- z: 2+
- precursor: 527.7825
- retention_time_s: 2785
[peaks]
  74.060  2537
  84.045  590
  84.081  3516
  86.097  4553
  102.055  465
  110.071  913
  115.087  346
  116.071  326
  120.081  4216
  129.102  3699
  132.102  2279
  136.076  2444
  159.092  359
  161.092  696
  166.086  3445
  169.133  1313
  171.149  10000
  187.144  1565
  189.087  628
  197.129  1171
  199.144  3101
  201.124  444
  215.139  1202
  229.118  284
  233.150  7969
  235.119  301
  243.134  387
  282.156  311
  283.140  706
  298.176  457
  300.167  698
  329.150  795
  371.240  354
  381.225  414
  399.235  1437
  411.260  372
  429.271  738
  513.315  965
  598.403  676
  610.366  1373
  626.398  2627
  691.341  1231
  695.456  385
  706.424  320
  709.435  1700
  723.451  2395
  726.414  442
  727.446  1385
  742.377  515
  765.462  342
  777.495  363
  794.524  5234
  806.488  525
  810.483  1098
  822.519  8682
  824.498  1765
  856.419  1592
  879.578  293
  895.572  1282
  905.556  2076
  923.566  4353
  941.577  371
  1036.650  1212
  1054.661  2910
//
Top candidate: VVNGKVEYF (98%)
Explained intensity: 30%; Backbone bonds with an ion: 4 of 8; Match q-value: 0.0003; Protein: Chromobox protein homolog 3 (CBX3, Q13185); Location: 40-48; Taxon: Homo sapiens; Measured neutral mass: 1053.550 Da; Stretches of unproven order: G4-E7
Explained peaks: y1 +F = 166.086, y2 +Y = 329.150, y6 = 742.377, y7 +N = 856.419, b2 +VV = 199.144, b7 = 726.414, a2 = 171.149, int. NGK = 300.167, int. VNGK = 399.235, imm. E-H2O = 84.045, imm. K-NH3 = 84.081, imm. E = 102.055, imm. F = 120.081, imm. Y = 136.076
Looks chimeric with: KIRDIPVTI, charge 2, m/z 527.84; its peaks: y1 = 132.102, y2 = 233.150, y4 = 429.271, b4 = 513.315, b5 = 626.398, b6 = 723.451, b7 = 822.519, b8 = 923.566

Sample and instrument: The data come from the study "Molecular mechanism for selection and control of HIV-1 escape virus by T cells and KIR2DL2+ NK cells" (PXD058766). Organisms in this study: Homo sapiens and Human immunodeficiency virus 1. HLA class I-peptide complexes immunoprecipitated with W6/32 from infected cells, acid-eluted, RP-HPLC pre-fractionated into odd/even pools; nanoLC C18 60 min gradient, Q Exactive HF-X DDA, HCD. Recorded for this sample: strain: CD4.221-C*12:02; material: B lymphoblastoid cells; treatment: HIV-1 NL4-3 PolV472A infection; genotype: virus Pol V472A mutant; time: 3 days post infection; extract: HLA class I peptides (W6/32 immunoprecipitation); fraction: even fraction pool. There was no protease digestion in this experiment.